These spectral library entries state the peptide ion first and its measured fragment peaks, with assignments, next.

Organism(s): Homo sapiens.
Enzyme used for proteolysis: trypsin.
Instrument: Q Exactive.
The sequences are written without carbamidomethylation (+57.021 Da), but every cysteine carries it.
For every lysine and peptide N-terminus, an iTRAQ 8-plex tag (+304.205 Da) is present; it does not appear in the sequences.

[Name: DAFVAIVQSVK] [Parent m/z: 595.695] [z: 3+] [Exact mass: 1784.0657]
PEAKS
101.07/12 immonium Q;102.06/10;103.05/8;110.07/32;129.10/7;136.08/38;
139.09/8;141.09/14;141.10/9;143.10/25;145.10/26;145.11/11;
147.11/18;153.11/8;159.09/15;160.09/7;162.09/8;163.10/8;
163.11/9;175.12/14;197.13/7;201.18/55;203.18/22;205.19/11;
219.19/40;221.19/14;223.20/7;228.13/10;255.09/7;259.09/9;
305.21/36;369.21/13;374.24/9 y(4)-H2O++;404.28/9;404.73/10;418.29/30;
420.24/23 b(1);424.28/7;436.25/9;440.28/7;451.32/100 y(1);452.27/29;
475.31/7;491.27/21 b(2);508.34/7;550.39/23 y(2);564.41/11;565.36/12 y(8)-H2O++;
580.36/9;604.36/15;610.35/11 a(3);637.42/29 y(3);638.34/66 b(3);648.40/13;
685.44/9;709.42/8 a(4);737.41/53 b(4);748.45/16 y(4)-NH3;765.48/10 y(4);767.41/7;
808.45/77 b(5);824.44/10;921.54/21 b(6);1050.59/9
Estimated confidence: secure

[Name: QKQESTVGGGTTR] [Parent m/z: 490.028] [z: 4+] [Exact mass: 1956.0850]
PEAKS
101.07/9 immonium Q;102.06/4 immonium E;110.07/8;112.09/3 immonium R-NH3;139.09/4;141.09/10;
143.10/14;145.10/20;145.11/8;147.11/7;153.11/27;156.08/4;
157.10/4;158.08/12;158.09/6 y(1)-NH3;159.10/12;160.09/100;161.11/8;
162.09/49;163.10/67;163.11/12;171.08/3;171.10/5;175.12/18 y(1);
201.18/42;203.18/13;205.19/4;217.14/4;219.19/27;221.19/8;
237.13/4 y(5)-H2O++;241.08/3;255.15/3;259.14/4 y(2)-NH3;289.20/3;305.21/13 tag ion;
322.24/3;323.22/16;388.77/4;411.73/5;419.29/5;420.73/4;
433.28/25 b(2)++;433.79/7;434.24/4 y(4);450.30/4;451.31/7;483.32/5;
497.31/16 b(3)++;531.25/5 y(6)-NH3;547.84/4;548.28/48 y(6);561.36/4;561.84/8 b(4)++;
596.35/4 b(5)-H2O++;646.87/8 b(6)-H2O++;647.35/11 y(7);648.35/4;662.41/3;719.47/10;
821.50/17;835.42/9 y(9);836.45/3;837.42/5
Estimated confidence: secure

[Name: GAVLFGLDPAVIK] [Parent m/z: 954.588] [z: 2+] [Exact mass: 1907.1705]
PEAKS
110.07/28;129.10/12;133.04/18;136.08/30;139.09/17;141.09/38;
141.10/21;143.10/45;145.10/36;145.11/25;147.11/47;149.12/12;
157.10/16;159.10/17;160.09/15;161.11/15;162.09/13;163.10/15;
163.11/19;167.08/12;169.10/21;175.12/25;185.09/12;201.18/100;
203.18/58;205.19/29;215.12/11;219.19/57;221.19/29;223.20/17;
255.09/20;257.09/15;259.09/34;268.17/12 PAV internal;284.12/13 DPA internal;305.21/33;
314.15/16;362.23/55 b(1);374.23/18;405.27/33 a(2);418.30/23;419.25/26;
433.27/91 b(2);434.26/15;451.32/96 y(1);465.24/28;504.34/36 a(3);520.23/43;
532.34/98 b(3);533.33/21;547.34/12;548.37/18;564.40/32 y(2);635.25/15;
645.42/67 b(4);663.47/12 y(3);678.35/11;764.49/13;792.50/20;793.38/36;
831.56/50 y(5);849.51/24 b(6);906.46/19;1077.62/45 b(8)
Estimated confidence: secure

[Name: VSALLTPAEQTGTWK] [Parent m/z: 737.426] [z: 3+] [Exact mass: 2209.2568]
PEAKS
101.07/11 immonium Q;102.06/13 immonium E;110.07/38;129.07/8;129.10/8;136.08/27;
139.09/14;141.09/23;141.10/31;143.10/28;145.10/32;145.11/14;
147.11/27;149.12/9;155.08/12;159.09/30 immonium W;159.10/10;160.09/17;
161.11/8;162.09/19;163.10/21;163.11/15;169.10/35;175.12/11;
188.11/8;197.13/8;201.18/79;203.18/35;205.19/18;212.10/8;
213.09/7;215.14/8;219.19/50;221.19/23;223.20/12;240.10/10;
255.09/11;259.09/12;270.15/9 TPA internal;298.14/27 PAE internal;305.21/32;404.28/47 b(1);
418.29/16;420.24/9;426.20/16 PAEQ internal;434.25/9;451.32/100 y(1);452.33/13;
473.30/9 b(2)-H2O;491.31/15 b(2);544.34/16 b(3)-H2O;548.37/8;562.35/57 b(3);637.40/26 y(2);
647.44/10 a(4);666.41/11;675.43/71 b(4);703.38/9;788.52/45 b(5);795.46/22 y(4);
845.55/9;871.55/25 b(6)-H2O;889.56/27 b(6);896.51/12 y(5)
Estimated confidence: secure

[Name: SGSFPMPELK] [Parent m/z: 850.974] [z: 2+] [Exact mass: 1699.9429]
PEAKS
110.07/21;136.08/14;139.09/13;141.09/35;141.10/12;143.08/7;
143.10/31;145.10/28;145.11/18;147.11/40;149.12/13;155.08/8;
157.10/8;159.10/17;160.09/9;161.11/14;162.09/12;163.10/17;
163.11/14;171.08/13;175.12/18;188.11/7;201.18/100;203.18/69;
205.19/31;219.19/46;221.19/28;223.20/13;227.10/12;233.13/7;
255.09/20;259.09/7;305.21/26;340.19/9 PEL internal;362.23/21;374.23/19;
376.25/20;392.24/23 b(1);404.28/8;420.23/7;434.25/8;449.26/11 b(2);
451.32/53 y(1);481.30/14;508.30/11 a(3);509.30/23;518.29/14 b(3)-H2O;536.30/28 b(3);
564.40/13 y(2);604.36/8;637.35/7;655.37/25 y(9)++;665.35/15 b(4)-H2O;679.37/17;
683.36/27 b(4);692.41/11;711.43/12;719.38/14;790.50/24 y(4);829.47/15;
911.46/16 b(6);1018.59/14 y(6);1396.76/11;1397.73/12
Estimated confidence: secure

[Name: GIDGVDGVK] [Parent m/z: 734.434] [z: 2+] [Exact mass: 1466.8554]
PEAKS
103.09/3;110.07/6;129.10/5;139.09/9;141.09/20;141.10/12;
143.10/26;145.10/21;145.11/16;147.11/27;149.12/6;157.10/4;
159.10/9;160.09/9;161.11/10;162.09/13;163.11/9;165.12/6;
175.12/4;187.13/4;188.11/7;188.15/4;201.18/100;203.18/44;
205.19/18;219.19/40;221.19/18;223.20/8;233.13/5;253.08/3;
255.09/9;305.21/19 tag ion;361.23/3;362.23/44 b(1);376.25/3;390.30/3;
418.29/9;447.32/15 a(2);451.32/40 y(1);475.31/15 b(2);574.33/3;590.34/39 b(3);
607.41/21 y(3);620.35/14;647.36/17 b(4);648.38/4;718.44/9 a(5);722.43/6 y(4);
746.43/9 b(5);846.53/10;861.46/19 b(6);878.52/10 y(6);879.55/3;918.48/11 b(7);
919.50/4;989.57/4;990.57/3;993.55/5 y(7);1017.55/9 b(8);1145.67/3;
1146.67/3;1162.69/3;1163.66/21;1249.68/5
Estimated confidence: secure